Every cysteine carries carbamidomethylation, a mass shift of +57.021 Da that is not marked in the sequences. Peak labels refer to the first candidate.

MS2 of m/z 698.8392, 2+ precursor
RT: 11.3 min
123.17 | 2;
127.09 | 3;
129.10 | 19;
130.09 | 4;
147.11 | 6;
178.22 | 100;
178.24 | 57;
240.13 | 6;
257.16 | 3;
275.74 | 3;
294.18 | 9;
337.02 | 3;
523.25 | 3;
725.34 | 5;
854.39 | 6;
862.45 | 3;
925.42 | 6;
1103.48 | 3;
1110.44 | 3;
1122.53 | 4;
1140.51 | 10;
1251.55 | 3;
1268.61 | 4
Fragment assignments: 147.11 y1, 294.18 y2, 523.25 y4, 725.34 y6, 854.39 y7, 925.42 y8, 1140.51 y10, 257.16 b2, 1103.48 b10, 129.10 y1-H2O, 130.09 y1-NH3, 1251.55 y11-NH3, 240.13 b2-NH3
Proposed peptides:
1. KQNTAETTNDFK - very high
Modifications: none; Formula: C58H93N17O23; Precursor mass error: +0.6 ppm; Cleavages seen: 7 of 11

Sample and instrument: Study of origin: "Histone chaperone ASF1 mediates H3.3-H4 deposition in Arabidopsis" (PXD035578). The sample under study is from Arabidopsis thaliana. The study asks whether the Arabidopsis histone chaperone ASF1 works with the HIRA (H3.3) or CAF-1 (H3.1) deposition pathway. Immunoprecipitation-mass spectrometry of tagged ASF1A and ASF1B from inflorescences identified interacting proteins, alongside genetic, chromatin and transcriptomic analyses of asf1 mutants. Peptides were generated by digestion with trypsin. Fragmentation used: HCD.